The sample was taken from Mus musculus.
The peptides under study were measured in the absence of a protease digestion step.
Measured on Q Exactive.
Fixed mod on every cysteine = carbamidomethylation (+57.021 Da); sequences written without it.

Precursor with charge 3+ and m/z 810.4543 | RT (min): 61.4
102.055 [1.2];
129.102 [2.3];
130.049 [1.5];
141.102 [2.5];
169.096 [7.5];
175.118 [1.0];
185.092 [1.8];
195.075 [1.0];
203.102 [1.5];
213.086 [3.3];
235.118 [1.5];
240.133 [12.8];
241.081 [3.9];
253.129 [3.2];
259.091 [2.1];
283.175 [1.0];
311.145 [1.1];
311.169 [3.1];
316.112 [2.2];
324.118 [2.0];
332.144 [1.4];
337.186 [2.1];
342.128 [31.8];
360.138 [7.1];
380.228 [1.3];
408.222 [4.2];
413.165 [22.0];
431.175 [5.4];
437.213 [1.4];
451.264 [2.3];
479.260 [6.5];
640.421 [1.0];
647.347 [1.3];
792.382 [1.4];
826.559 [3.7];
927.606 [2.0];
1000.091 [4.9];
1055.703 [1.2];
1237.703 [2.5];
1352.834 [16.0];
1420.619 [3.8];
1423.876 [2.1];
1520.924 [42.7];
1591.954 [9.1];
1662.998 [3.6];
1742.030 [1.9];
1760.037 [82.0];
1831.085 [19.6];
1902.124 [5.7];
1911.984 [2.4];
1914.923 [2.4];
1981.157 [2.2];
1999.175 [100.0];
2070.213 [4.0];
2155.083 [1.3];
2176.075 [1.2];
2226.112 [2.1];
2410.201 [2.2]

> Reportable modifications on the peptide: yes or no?
Yes. Mods: acetylation on the N-terminus.

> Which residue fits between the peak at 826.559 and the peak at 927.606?
Observed difference: 101.047. Matching residue: threonine (T). Residue mass: 101.048.

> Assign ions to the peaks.
ion	m/z
y1 +R	175.118
y7	826.559
y8 +T	927.606
y9 +K	1055.703
y12 +PAE	1352.834
y13 +A	1423.876
y14 +P	1520.924
y15 +A	1591.954
y16 +A	1662.998
y17 +P	1760.037
y18 +A	1831.085
y19 +A	1902.124
y20 +P	1999.175
y20^2	1000.091
y21 +A	2070.213
b1 +(+42.01)-S	130.049
b2 +E	259.091
b3 +T	360.138
b4 +A	431.175
y17-18	1742.030
y20-18	1981.157
b2-18	241.081
b3-18	342.128
b4-18	413.165
a1	102.055
a3	332.144
internal-AP-28	141.102
internal-AP	169.096
internal-APA	240.133
internal-APAA	311.169
internal-PAAP	337.186
internal-PAAPA	408.222
internal-PAAPAA	479.260

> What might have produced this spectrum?
- (+42.01)-SETAPAAPAAPAPAEKTPVKKKAR [99%]